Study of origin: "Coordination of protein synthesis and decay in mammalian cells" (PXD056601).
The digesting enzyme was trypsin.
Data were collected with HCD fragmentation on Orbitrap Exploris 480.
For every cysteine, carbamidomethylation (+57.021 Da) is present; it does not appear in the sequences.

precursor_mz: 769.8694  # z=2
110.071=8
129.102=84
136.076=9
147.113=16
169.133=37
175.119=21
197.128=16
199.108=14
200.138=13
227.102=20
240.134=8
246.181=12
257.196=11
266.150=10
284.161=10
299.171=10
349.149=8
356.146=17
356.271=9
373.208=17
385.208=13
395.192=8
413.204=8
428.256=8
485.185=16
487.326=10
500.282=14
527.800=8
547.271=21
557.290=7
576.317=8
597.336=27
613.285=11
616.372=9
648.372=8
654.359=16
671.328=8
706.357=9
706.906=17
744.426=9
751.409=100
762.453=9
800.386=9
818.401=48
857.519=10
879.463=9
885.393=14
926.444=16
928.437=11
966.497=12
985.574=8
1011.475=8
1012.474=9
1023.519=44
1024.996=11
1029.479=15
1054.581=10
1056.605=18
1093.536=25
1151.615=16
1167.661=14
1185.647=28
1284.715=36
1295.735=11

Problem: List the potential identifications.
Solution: EEEKGSQPGPPVER (prob. 0.99)

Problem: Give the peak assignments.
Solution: 175.12 = y_1 | 500.28 = y_4 | 576.32 = y_11++ | 597.34 = y_5 | 654.36 = y_6 | 751.41 = y_7 | 879.46 = y_8 | 885.39 = b_8 | 966.50 = y_9 | 1023.52 = y_10 | 1151.62 = y_11

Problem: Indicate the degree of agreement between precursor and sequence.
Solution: The expected m/z is 769.8759, making the error -8.4 ppm.

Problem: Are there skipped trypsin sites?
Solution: Total missed: 1 (after K4).